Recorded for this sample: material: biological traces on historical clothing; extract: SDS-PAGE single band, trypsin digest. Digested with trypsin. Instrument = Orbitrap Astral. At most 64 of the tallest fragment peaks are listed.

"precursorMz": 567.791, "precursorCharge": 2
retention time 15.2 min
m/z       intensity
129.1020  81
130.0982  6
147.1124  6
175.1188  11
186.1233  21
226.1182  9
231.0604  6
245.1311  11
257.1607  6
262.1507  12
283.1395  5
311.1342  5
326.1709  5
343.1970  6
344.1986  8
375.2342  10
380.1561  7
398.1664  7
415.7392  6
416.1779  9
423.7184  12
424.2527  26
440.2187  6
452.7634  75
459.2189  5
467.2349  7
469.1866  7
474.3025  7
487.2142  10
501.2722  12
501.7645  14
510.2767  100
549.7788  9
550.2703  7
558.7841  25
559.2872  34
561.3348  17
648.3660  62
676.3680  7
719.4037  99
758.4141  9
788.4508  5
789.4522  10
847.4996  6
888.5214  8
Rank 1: DDGKASSVISR, probability 99%
Modified residues: none | Formula: C45H79N15O19 | Share of listed intensity explained: 71% | Cleavages seen: 10 of 10 | Precursor neutral mass: 1133.567 Da | Termini: one end was not made by the enzyme | Order not shown by the fragments: none
Annotated peaks: y1 at 175.1188, internal GK at 186.1233, b2 at 231.0604, internal GKA at 257.1607, y2 at 262.1507, y3 at 375.2342, b4-H2O at 398.1664, y8-NH3 2+ at 415.7392, b4 at 416.1779, y8 2+ at 424.2527, y9 2+ at 452.7634, a5 at 459.2189, y4 at 474.3025, b5 at 487.2142, y10-H2O 2+ at 501.2722, y10-NH3 2+ at 501.7645, y10 2+ at 510.2767, precursor-H2O 2+ at 558.7841, precursor-H2O 2+ 13C at 559.2872, y5 at 561.3348, y6 at 648.3660, y7 at 719.4037, y8 at 847.4996